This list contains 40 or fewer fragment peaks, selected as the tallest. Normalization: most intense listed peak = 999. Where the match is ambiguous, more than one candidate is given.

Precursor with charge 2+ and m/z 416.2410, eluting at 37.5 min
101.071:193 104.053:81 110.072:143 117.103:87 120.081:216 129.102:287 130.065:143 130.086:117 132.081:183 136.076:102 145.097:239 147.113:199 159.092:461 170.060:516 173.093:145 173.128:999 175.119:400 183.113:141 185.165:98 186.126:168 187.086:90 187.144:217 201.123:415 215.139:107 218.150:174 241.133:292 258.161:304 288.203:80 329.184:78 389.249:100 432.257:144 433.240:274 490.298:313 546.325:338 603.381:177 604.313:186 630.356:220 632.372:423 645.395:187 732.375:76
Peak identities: y1 (147.113), y2 (218.150), y4 (433.240), y5 (546.325), y6 (645.395), y1-H2O (129.102), y1-NH3 (130.086), y2-NH3 (201.123), y3-NH3 (329.184), a2 (258.161), immonium Q (101.071), immonium W (159.092)
Candidates, best first: {"WVLSQAK": "high"}
Calculated mass: 830.4650 Da
Mass error: +2.9 ppm
Cleavages seen: 5 of 6
Measured neutral mass: 830.467 Da
Residues whose order the peaks leave open: S4-Q5

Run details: This sample is of Drosophila melanogaster origin. Digestion: trypsin. Mass spectrometer Q Exactive, fragmentation HCD.